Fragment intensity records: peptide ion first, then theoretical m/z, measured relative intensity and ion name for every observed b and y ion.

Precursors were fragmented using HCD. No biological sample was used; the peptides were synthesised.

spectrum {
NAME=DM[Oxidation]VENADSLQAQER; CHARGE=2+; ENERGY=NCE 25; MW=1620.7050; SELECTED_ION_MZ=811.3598
peak_mz	rel_int	Annotation
175.119	100	y(1)
263.070	1000	b(2)
304.162	190	y(2)
362.138	500	b(3)
432.220	260	y(3)
491.181	300	b(4)
503.257	530	y(4)
566.273	20	y(10)++
605.224	110	b(5)
630.794	20	y(11)++
631.316	450	y(5)
676.261	350	b(6)
680.329	120	y(12)++
744.400	200	y(6)
753.846	20	y(13)++
791.288	80	b(7)
831.432	420	y(7)
878.320	50	b(8)
946.459	730	y(8)
991.404	70	b(9)
1017.496	440	y(9)
1119.462	60	b(10)
1131.539	700	y(10)
1190.499	40	b(11)
1260.582	600	y(11)
1318.558	20	b(12)
1359.650	310	y(12)
1447.601	10	b(13)
}

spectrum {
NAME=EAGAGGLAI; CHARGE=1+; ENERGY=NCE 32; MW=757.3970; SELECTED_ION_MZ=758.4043
peak_mz	rel_int	Annotation
132.102	67	y(1)
201.087	167	b(2)
203.139	433	y(2)
258.108	433	b(3)
316.223	67	y(3)
329.146	200	b(4)
373.245	33	y(4)
386.167	133	b(5)
430.266	67	y(5)
443.188	900	b(6)
501.303	33	y(6)
556.273	1000	b(7)
558.325	133	y(7)
627.310	467	b(8)
}

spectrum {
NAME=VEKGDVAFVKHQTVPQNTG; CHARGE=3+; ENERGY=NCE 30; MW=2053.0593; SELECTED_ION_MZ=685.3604
peak_mz	rel_int	Annotation
177.087	270	y(2)
229.118	200	b(2)
291.130	110	y(3)
357.213	30	b(3)
419.188	30	y(4)
516.241	790	y(5)
529.262	100	b(5)
605.833	20	b(11)++
615.310	70	y(6)
628.330	100	b(6)
669.862	80	b(12)++
699.367	70	b(7)
720.386	210	b(13)++
769.920	1000	b(14)++
818.446	70	b(15)++
846.436	100	b(8)
849.434	50	y(16)++
882.476	310	b(16)++
913.481	80	y(17)++
939.497	130	b(17)++
945.504	70	b(9)
978.003	30	y(18)++
1538.833	50	b(14)
}

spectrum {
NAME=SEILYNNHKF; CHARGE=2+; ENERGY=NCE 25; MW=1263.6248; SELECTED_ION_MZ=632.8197
peak_mz	rel_int	Annotation
166.086	10	y(1)
217.082	980	b(2)
294.181	160	y(2)
330.166	930	b(3)
411.698	40	y(6)++
431.240	80	y(3)
443.250	260	b(4)
468.240	260	y(7)++
524.782	870	y(8)++
545.283	90	y(4)
550.280	70	b(9)++
589.304	90	y(9)++
606.313	80	b(5)
659.326	380	y(5)
720.356	10	b(6)
822.389	1000	y(6)
935.473	980	y(7)
971.458	100	b(8)
1048.557	350	y(8)
}